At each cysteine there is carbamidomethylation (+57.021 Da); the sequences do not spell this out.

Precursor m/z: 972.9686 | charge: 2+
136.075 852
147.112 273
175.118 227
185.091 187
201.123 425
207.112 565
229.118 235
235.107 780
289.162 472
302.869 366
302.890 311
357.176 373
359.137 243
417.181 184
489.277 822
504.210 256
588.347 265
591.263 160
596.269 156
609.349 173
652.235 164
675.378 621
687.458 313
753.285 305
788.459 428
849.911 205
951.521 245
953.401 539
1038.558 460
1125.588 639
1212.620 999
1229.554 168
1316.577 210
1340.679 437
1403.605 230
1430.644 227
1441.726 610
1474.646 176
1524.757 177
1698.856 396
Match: DIQM[+15.9949]TQSSSYLSVSLGGR
P(correct): 99%
Modifications: oxidation on M4
Molecular formula: C80H133N23O31S
Calculated monoisotopic mass: 1943.9259 Da
Source protein: Immunoglobulin kappa chain variable 13-85 (Igkv13-85, A0A075B666)
Cleavage: one end was not made by the enzyme
Order not shown by the fragments: D1-I2, S14-L15
What each peak is:
136.075 → immonium Y
175.118 → y1
201.123 → a2
229.118 → b2
289.162 → y3
357.176 → b3
489.277 → y5
504.210 → b4
588.347 → y6
675.378 → y7
788.459 → y8
849.911 → y16-18^2
951.521 → y9
1038.558 → y10
1125.588 → y11
1212.620 → y12
1340.679 → y13
1441.726 → y14
1524.757 → y15-64

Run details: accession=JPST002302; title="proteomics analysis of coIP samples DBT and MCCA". Source species: Mus musculus. Recorded for this sample: genotype: wild type; treatment: anti-MCCA antibody pull-down. Protein cleavage by trypsin. Spectra were acquired by HCD fragmentation; the instrument was Q Exactive.